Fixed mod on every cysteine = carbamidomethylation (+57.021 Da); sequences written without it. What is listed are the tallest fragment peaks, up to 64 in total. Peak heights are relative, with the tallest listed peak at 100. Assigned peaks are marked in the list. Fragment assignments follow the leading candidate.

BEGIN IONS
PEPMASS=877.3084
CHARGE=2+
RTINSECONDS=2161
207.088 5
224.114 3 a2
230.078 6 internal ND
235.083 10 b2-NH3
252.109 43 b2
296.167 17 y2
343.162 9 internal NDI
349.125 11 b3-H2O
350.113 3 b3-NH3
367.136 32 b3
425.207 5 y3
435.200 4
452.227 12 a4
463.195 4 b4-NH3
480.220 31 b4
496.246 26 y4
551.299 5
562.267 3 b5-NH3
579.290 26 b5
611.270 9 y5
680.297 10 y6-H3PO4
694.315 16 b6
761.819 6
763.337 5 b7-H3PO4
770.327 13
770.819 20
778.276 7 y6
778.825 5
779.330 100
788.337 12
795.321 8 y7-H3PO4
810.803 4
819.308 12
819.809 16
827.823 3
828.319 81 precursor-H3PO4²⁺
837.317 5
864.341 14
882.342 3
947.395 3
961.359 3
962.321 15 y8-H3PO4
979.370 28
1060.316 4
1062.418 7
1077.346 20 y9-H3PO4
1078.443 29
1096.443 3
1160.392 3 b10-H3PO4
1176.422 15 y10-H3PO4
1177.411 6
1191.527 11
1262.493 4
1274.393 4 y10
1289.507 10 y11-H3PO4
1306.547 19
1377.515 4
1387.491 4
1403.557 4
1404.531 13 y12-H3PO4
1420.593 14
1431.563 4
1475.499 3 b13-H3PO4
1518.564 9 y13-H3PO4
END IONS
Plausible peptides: {"HNDIVDS[Phospho]DS[Phospho]DAEDR[Label:13C(6)]": "almost certain"}
Modifications: phosphorylation on S7, phosphorylation on S9 and a heavy SILAC label on R14
Precursor mass error: +2.8 ppm
Bond coverage: 10 of 13
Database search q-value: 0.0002
Protein: Nucleolar protein 14 (NOP14, P78316)
Species: Homo sapiens

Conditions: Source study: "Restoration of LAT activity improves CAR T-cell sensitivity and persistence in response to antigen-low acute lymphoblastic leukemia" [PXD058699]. Species sampled: Homo sapiens. Recorded for this sample: strain: Jurkat (CD22BBz CAR clone) co-incubated with NALM6; material: cells; time: 15 min co-incubation; extract: phosphopeptides (TiO2 and Fe-NTA enrichment); fraction: high pH fraction 6. Proteins were subjected to digestion with trypsin. Acquisition details: instrument Q Exactive HF-X, fragmentation HCD.